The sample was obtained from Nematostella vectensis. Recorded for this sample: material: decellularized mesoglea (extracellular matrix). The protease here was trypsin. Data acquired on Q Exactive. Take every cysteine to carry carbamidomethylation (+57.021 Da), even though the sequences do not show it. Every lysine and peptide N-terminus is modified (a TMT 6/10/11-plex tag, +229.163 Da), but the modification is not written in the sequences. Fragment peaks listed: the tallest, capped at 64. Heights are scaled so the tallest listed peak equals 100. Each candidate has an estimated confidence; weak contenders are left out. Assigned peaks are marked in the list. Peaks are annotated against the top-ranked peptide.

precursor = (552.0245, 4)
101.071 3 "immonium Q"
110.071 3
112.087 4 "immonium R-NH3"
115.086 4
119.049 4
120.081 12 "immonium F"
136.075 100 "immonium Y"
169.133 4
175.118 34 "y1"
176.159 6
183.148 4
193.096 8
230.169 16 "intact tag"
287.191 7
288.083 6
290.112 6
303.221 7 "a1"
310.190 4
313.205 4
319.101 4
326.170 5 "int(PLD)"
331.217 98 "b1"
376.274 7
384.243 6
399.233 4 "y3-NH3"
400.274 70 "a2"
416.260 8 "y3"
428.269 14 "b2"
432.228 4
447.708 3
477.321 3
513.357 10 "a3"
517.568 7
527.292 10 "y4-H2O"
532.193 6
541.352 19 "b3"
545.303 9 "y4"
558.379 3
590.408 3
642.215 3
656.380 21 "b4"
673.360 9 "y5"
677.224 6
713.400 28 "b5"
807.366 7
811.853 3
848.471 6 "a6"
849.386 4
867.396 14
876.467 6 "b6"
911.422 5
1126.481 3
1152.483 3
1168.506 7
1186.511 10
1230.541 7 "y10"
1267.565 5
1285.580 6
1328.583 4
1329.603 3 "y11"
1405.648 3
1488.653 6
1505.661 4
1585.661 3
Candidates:
#1 TPLDGYVGFDTVQEQIR, carrying a potassium ion in place of a proton (+37.956 Da) at an undetermined site (0.90)
Species: Nematostella vectensis; Neutral mass: 2204.069 Da